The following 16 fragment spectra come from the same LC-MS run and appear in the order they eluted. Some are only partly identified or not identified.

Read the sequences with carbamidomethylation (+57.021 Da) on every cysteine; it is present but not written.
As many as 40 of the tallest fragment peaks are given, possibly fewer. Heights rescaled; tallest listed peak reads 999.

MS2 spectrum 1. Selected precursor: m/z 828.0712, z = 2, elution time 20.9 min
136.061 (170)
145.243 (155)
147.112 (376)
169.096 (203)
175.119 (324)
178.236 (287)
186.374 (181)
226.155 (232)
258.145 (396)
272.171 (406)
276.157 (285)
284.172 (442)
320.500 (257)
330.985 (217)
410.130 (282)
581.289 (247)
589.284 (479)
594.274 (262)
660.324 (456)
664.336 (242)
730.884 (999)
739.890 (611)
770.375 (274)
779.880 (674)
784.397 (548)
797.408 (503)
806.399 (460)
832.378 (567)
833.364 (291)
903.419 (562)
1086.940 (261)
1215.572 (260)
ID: no reliable match

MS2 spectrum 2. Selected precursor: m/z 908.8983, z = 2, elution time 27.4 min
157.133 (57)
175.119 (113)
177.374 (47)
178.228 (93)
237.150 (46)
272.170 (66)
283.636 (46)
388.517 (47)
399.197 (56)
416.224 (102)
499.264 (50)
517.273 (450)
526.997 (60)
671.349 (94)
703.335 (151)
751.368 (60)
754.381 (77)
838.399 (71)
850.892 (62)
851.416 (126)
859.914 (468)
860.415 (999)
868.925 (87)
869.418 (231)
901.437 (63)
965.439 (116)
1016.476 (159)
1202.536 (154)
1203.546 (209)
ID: ALSRQDT(ph)FDADTPGSR (85%)
Chemical formula: C71H114N23O31P
Monoisotopic mass: 1815.7789 Da
What each peak is:
175.119,y1
416.224,y4
517.273,y5
703.335,y7
965.439,y9
671.349,b6
399.197,y4-NH3
499.264,y5-H2O
754.381,b7-H3PO4
901.437,b8-H3PO4
1016.476,b9-H3PO4
1202.536,b11-H3PO4
157.133,a2
859.914,prec-H3PO4^2+
1203.546,b11-H3PO4 iso1

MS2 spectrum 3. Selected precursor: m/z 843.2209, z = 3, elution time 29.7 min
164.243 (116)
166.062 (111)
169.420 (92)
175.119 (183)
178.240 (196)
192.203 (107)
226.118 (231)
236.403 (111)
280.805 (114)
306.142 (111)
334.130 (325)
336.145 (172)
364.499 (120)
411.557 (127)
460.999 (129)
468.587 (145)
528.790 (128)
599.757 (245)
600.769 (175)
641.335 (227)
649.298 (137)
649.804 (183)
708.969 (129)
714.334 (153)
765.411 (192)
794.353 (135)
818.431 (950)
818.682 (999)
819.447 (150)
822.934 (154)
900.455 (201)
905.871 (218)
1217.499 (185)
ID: no reliable match

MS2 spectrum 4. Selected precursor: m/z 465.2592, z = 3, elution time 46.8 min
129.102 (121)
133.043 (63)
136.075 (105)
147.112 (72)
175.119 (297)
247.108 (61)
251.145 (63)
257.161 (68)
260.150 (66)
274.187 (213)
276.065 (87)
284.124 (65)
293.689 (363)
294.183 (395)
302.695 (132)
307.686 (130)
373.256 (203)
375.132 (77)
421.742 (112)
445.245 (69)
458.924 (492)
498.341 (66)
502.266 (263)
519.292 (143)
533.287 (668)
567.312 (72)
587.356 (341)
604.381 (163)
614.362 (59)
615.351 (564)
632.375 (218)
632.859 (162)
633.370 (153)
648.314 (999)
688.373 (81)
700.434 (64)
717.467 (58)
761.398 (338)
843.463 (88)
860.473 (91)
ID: YILDKIDKEEK (80%)
What each peak is:
147.112,y1
533.287,y4
648.314,y5
761.398,y6
445.245,y7^2+
633.370,b5
129.102,y1-H2O
615.351,b5-H2O
843.463,b7-H2O
136.075,imm(Y)

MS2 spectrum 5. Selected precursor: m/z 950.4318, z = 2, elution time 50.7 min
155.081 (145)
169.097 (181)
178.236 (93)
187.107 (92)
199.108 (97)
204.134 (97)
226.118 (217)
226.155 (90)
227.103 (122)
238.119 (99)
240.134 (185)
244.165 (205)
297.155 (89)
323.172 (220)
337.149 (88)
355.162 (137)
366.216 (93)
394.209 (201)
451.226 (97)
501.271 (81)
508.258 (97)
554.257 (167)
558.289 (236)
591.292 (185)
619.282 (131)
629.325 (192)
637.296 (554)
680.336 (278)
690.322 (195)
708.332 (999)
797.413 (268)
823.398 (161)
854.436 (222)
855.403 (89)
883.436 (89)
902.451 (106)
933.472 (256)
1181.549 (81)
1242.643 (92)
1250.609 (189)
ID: APPETS(ph)PGAASIES(ph)KLGK (10%); APPET(ph)SPGAASIES(ph)KLGK (10%); APPETSPGAAS(ph)IES(ph)KLGK (5%)
The peaks do not settle the modification site.
What each peak is, taking the likeliest candidate:
204.134,y2
854.436,y7
169.097,b2
187.107,y2-NH3

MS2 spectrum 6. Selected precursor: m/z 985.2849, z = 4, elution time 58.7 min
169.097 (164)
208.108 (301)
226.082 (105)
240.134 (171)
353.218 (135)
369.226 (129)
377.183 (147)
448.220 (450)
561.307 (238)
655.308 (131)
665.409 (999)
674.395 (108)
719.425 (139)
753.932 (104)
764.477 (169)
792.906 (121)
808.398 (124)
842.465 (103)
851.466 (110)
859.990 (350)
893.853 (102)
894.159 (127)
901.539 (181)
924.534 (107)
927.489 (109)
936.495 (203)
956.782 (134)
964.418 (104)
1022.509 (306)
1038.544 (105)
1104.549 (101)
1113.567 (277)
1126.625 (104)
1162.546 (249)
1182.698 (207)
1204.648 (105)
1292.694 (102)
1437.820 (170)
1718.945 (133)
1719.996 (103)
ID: QPPAALIKPASS(ph)PPSQSASPVKPPSPGTPALHVPAKPPR (25%); QPPAALIKPASSPPSQSAS(ph)PVKPPSPGTPALHVPAKPPR (20%); QPPAALIKPAS(ph)SPPSQSASPVKPPSPGTPALHVPAKPPR (5%); QPPAALIKPASSPPSQS(ph)ASPVKPPSPGTPALHVPAKPPR (5%)
The peaks do not settle the modification site.
What each peak is, taking the likeliest candidate:
369.226,y3
665.409,y6
764.477,y7
901.539,y8
1182.698,y11
1437.820,y14
719.425,y14^2+
1718.945,y17
859.990,y17^2+
753.932,y15-H2O^2+
851.466,y17-NH3^2+
208.108,b2-H2O
377.183,b4-NH3
448.220,b5-NH3
561.307,b6-NH3
674.395,b7-NH3
169.097,internal PA
240.134,internal PAA
353.218,internal PAAL

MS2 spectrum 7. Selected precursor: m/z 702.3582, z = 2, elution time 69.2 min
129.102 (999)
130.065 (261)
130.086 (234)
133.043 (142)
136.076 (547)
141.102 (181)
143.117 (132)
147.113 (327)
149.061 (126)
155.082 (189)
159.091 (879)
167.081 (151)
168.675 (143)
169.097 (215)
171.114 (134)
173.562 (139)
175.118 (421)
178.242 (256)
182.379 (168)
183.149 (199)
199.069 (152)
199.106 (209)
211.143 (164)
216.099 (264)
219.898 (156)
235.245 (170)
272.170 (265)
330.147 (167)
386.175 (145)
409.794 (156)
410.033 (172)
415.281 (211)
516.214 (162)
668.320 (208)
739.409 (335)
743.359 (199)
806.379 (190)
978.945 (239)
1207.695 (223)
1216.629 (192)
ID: no confident match

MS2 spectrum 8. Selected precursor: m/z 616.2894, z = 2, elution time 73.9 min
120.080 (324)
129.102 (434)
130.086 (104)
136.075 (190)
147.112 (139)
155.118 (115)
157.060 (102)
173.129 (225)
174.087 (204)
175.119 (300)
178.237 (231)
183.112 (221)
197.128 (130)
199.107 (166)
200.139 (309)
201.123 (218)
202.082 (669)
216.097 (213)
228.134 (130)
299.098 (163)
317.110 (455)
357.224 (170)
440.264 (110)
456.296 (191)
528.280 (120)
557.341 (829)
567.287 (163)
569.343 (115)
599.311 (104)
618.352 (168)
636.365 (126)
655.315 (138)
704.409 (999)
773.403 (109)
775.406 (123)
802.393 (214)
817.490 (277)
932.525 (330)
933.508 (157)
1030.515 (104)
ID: NSDLFTVLS(ph)R (90%)
Chemical formula: C50H83N14O20P
Monoisotopic mass: 1230.5646 Da
What each peak is:
175.119,y1
655.315,y5
802.393,y6
1030.515,y8
202.082,b2
317.110,b3
357.224,y3-H3PO4
456.296,y4-H3PO4
557.341,y5-H3PO4
704.409,y6-H3PO4
817.490,y7-H3PO4
932.525,y8-H3PO4
299.098,b3-H2O
174.087,a2
173.129,internal TV-CO
183.112,internal TV-H2O
201.123,internal TV
120.080,imm(F)

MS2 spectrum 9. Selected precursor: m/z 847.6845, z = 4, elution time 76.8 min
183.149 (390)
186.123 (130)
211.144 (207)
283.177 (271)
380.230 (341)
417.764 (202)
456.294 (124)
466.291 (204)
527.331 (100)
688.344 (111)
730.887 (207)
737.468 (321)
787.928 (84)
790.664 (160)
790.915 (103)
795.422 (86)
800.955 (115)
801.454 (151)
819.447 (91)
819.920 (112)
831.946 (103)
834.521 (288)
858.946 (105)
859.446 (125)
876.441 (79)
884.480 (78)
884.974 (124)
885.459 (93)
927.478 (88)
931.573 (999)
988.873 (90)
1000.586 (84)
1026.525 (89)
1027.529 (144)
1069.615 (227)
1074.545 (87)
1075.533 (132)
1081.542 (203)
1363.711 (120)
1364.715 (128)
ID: LPPGKPGVGDVSRPFS(ph)PPIHSSS(ph)PPPIAPLAR (55%); LPPGKPGVGDVS(ph)RPFSPPIHSSS(ph)PPPIAPLAR (15%); LPPGKPGVGDVSRPFS(ph)PPIHS(ph)SSPPPIAPLAR (10%)
The peaks do not settle the modification site.
What each peak is, taking the likeliest candidate:
456.294,y4
527.331,y5
737.468,y7
834.521,y8
417.764,y8^2+
931.573,y9
466.291,y9^2+
858.946,y16^2+
211.144,b2
1000.586,y10-H3PO4
1081.542,y10-NH3
884.480,b18-H3PO4^2+
183.149,a2
186.123,internal GK
283.177,internal PGK
380.230,internal PPGK
859.446,y16^2+ iso1
884.974,b18-H3PO4^2+ iso1

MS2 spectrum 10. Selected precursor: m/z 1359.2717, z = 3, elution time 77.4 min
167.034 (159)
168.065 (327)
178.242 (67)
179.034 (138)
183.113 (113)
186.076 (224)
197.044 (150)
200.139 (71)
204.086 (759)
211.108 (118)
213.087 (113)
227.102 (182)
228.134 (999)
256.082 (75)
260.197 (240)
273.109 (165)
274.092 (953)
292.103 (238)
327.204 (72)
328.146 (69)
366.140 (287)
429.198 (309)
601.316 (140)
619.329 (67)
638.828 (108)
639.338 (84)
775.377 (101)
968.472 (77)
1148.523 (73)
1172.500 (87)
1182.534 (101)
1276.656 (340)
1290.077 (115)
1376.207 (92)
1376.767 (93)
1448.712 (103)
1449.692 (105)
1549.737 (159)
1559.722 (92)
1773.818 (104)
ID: unknown

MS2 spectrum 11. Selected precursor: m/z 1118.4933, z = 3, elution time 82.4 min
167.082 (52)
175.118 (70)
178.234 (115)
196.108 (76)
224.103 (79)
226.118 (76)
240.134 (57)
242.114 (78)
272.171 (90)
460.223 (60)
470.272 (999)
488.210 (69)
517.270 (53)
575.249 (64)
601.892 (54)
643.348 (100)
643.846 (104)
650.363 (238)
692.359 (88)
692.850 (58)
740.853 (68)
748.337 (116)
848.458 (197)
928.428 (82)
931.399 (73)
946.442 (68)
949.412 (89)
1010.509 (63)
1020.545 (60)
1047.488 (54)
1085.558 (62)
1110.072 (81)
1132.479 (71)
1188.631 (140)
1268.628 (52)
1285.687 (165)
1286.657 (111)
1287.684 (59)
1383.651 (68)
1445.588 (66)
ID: SPGAFDMSGVGGSLAESVGS(ph)PPPAATPTPT(ph)PPTR (45%); SPGAFDMSGVGGS(ph)LAESVGSPPPAATPTPT(ph)PPTR (20%); SPGAFDMSGVGGSLAES(ph)VGSPPPAATPTPT(ph)PPTR (15%); SPGAFDMS(ph)GVGGSLAESVGSPPPAATPTPT(ph)PPTR (5%)
The peaks do not settle the modification site.
What each peak is, taking the likeliest candidate:
175.118,y1
470.272,y4
748.337,y6
946.442,y8
1047.488,y9
1383.651,y13
740.853,y14^2+
242.114,b3
460.223,b5
575.249,b6
949.412,b10
650.363,y6-H3PO4
848.458,y8-H3PO4
928.428,y8-H2O
1020.545,y10-H3PO4
1188.631,y12-H3PO4
1268.628,y12-H2O
1285.687,y13-H3PO4
643.348,y13-H3PO4^2+
167.082,b2-H2O
224.103,b3-H2O
931.399,b10-H2O
1132.479,b13-H2O
226.118,internal PGA
240.134,internal PAA
643.846,y13-H3PO4^2+ iso1

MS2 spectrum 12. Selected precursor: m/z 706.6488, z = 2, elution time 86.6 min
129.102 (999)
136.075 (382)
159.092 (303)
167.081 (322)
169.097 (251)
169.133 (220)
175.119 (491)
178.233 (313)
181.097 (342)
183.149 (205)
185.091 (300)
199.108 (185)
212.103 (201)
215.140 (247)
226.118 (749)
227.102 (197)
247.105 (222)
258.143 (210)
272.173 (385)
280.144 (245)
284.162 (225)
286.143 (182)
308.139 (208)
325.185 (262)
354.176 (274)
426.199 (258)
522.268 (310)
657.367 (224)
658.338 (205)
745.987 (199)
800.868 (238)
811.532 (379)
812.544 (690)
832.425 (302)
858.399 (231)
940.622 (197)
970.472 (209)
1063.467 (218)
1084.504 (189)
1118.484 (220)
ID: none found

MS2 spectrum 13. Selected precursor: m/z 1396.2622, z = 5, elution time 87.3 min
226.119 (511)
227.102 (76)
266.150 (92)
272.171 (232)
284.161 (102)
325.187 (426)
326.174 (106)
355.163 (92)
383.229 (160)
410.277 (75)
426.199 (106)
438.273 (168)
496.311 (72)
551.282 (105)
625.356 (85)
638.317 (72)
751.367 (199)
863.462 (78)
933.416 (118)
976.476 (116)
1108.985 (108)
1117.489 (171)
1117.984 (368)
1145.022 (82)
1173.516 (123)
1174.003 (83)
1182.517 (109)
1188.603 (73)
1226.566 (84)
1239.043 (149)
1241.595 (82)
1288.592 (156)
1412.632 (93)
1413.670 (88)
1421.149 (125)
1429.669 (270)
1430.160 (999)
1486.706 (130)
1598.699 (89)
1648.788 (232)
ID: unidentified

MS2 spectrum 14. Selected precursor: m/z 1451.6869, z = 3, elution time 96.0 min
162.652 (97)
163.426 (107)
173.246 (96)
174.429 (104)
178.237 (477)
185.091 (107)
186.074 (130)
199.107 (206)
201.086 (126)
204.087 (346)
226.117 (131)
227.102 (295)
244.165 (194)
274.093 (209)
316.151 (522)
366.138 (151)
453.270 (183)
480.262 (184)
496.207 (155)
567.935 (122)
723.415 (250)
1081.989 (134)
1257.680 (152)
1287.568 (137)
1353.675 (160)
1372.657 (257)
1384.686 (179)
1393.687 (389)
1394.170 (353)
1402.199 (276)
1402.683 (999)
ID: not identified

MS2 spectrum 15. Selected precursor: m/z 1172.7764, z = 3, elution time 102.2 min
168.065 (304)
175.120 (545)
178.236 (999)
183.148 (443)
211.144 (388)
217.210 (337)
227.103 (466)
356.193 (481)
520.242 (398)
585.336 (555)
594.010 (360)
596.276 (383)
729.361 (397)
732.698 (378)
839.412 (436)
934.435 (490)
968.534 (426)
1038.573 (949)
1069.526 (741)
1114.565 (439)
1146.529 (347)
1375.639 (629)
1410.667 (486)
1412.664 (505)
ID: unidentified

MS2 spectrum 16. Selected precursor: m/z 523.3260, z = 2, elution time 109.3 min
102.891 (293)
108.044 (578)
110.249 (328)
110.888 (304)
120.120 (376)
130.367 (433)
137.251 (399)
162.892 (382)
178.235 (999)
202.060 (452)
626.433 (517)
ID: unassigned

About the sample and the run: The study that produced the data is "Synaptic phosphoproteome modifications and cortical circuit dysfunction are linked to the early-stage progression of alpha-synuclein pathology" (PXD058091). The biological material was derived from Mus musculus. Conditions of this sample: strain: C57; material: sensorimotor cortex homogenate; treatment: alpha-synuclein preformed fibrils; time: 3 months post-injection; extract: phosphopeptide enrichment (PolyMAC). The sample was digested using trypsin. Setup: Orbitrap Fusion Lumos, HCD.